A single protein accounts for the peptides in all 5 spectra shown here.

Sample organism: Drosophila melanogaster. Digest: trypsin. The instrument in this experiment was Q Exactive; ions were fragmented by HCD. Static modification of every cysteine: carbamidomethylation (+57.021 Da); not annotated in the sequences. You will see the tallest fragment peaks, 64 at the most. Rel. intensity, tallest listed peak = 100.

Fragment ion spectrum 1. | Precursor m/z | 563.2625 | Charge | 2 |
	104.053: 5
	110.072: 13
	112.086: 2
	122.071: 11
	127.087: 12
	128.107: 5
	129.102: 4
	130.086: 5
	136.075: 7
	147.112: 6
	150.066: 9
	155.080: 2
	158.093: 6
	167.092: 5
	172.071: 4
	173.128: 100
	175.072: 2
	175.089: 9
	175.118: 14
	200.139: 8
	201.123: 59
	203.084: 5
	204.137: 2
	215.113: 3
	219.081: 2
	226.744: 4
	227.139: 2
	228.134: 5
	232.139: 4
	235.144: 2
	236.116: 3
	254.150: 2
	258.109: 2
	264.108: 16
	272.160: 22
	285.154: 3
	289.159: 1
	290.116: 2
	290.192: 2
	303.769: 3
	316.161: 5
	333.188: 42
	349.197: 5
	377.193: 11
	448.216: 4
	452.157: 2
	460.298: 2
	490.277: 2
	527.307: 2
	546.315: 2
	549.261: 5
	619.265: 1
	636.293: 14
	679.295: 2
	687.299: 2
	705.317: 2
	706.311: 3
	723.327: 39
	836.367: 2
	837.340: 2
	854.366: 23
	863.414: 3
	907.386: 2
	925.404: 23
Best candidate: SLAMSSTDTGR - very strong
Peak annotations: M immonium at 104.053; R-NH3 immonium at 112.086; y(1)-NH3 at 158.093; a(2) at 173.128; SS internal at 175.072; AM-CO internal at 175.089; y(1) at 175.118; b(2) at 201.123; AM internal at 203.084; y(2)-NH3 at 215.113; MS internal at 219.081; y(2) at 232.139; b(3)-H2O at 254.150; b(3) at 272.160; AMS internal at 290.116; y(3)-NH3 at 316.161; y(3) at 333.188; y(4) at 448.216; y(5) at 549.261; y(6)-NH3 at 619.265; y(6) at 636.293; y(7)-H2O at 705.317; y(7) at 723.327; y(8)-NH3 at 837.340; y(8) at 854.366; y(9)-H2O at 907.386; y(9) at 925.404

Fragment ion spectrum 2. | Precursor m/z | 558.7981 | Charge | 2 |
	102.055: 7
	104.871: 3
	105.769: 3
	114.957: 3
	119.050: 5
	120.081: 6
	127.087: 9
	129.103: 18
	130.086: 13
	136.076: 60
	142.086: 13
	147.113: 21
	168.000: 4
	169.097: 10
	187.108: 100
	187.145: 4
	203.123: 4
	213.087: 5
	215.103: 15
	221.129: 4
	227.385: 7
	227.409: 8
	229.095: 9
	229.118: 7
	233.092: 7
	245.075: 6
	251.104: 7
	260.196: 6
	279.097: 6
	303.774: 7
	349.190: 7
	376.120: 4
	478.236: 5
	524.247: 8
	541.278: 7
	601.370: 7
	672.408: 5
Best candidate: DVETANNLLK - very strong
Peak annotations: E immonium at 102.055; y(1)-H2O at 129.103; y(1)-NH3 at 130.086; y(1) at 147.113; a(2) at 187.108; b(2) at 215.103; y(2) at 260.196; y(5) at 601.370; y(6) at 672.408

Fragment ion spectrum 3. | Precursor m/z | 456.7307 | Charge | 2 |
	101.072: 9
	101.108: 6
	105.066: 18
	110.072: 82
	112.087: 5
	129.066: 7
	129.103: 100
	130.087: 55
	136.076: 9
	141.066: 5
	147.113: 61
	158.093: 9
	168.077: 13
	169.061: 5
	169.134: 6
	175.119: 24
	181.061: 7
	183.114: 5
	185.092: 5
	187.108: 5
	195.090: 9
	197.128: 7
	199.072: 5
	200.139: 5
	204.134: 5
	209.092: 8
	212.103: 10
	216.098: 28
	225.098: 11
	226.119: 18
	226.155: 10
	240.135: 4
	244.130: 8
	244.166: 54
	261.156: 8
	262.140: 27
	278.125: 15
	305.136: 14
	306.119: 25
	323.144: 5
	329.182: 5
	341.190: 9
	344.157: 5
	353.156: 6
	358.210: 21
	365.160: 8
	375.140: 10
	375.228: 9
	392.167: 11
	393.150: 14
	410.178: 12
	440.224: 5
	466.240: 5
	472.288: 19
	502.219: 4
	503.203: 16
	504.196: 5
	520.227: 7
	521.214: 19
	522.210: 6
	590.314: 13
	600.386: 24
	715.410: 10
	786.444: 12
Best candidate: QGHSQLDK - very strong
Peak annotations: a(1) at 101.072; K immonium at 101.108; H immonium at 110.072; y(1)-H2O at 129.103; y(1)-NH3 at 130.087; y(1) at 147.113; a(2) at 158.093; b(2)-H2O at 168.077; b(2)-NH3 at 169.061; SQ internal at 216.098; HS internal at 225.098; y(2)-H2O at 244.130; y(2) at 262.140; b(3)-H2O at 305.136; b(3)-NH3 at 306.119; b(3) at 323.144; SQL internal at 329.182; HSQ internal at 353.156; y(3) at 375.228; b(4)-H2O at 392.167; b(4)-NH3 at 393.150; b(4) at 410.178; HSQL internal at 466.240; b(5)-H2O at 520.227; b(5)-NH3 at 521.214; y(5) at 590.314

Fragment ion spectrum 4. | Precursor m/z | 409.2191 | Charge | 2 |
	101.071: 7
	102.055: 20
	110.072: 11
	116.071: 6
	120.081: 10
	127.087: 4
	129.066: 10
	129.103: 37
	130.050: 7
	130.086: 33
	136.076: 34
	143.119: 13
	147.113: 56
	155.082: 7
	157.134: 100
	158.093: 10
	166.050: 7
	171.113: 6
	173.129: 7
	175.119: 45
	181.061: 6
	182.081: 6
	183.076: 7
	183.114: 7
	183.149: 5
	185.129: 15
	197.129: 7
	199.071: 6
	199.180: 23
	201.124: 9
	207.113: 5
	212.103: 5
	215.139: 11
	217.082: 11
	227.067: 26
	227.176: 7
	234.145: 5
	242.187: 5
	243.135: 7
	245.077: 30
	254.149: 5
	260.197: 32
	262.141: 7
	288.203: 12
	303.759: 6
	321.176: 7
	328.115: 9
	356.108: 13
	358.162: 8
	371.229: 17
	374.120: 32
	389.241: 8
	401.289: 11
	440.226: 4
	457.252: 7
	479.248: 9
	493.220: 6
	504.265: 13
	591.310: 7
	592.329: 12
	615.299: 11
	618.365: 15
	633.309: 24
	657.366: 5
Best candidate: ALEDEIK - very strong
Peak annotations: E immonium at 102.055; y(1)-H2O at 129.103; y(1)-NH3 at 130.086; y(1) at 147.113; a(2) at 157.134; b(2) at 185.129; y(2)-H2O at 242.187; y(2) at 260.197; EDE-H2O internal at 356.108; LED internal at 358.162; y(3)-H2O at 371.229; EDE internal at 374.120; y(3) at 389.241; y(4) at 504.265; y(5)-H2O at 615.299; y(5) at 633.309

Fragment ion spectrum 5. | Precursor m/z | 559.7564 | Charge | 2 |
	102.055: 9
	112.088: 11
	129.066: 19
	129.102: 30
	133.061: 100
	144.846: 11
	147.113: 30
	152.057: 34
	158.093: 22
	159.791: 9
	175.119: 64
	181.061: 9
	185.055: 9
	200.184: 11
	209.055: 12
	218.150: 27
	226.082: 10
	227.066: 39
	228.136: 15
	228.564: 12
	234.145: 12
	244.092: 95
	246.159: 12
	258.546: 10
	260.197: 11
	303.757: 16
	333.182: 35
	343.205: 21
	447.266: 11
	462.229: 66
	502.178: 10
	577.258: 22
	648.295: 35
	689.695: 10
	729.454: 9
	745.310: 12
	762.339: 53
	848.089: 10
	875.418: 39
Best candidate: DQLNADESAR - very strong
Peak annotations: E immonium at 102.055; R-NH3 immonium at 112.088; y(1)-NH3 at 158.093; y(1) at 175.119; b(2)-H2O at 226.082; b(2)-NH3 at 227.066; LN internal at 228.136; b(2) at 244.092; y(2) at 246.159; y(3) at 333.182; y(4) at 462.229; y(5) at 577.258; y(6) at 648.295; y(7)-NH3 at 745.310; y(7) at 762.339; y(8) at 875.418

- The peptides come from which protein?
  Karst, isoform E (kst, A8JNJ6).